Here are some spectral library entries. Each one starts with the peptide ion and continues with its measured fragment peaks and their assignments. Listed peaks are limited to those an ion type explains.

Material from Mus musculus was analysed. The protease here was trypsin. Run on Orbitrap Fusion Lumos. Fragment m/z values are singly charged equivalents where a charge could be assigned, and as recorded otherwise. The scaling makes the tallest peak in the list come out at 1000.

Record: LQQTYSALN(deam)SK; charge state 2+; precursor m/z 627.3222
225.1228;51 b2-NH3+
234.1448;276 y2+
242.1493;484 b2+
349.1717;187 y3+
570.7804;50 y10++
620.3233;128 y6+
783.3859;202 y7+
884.4357;318 y8+
994.4776;56 y9-H2O+
995.4692;315 y9-NH3+
1012.4946;1000 y9+
Estimated probability: 99%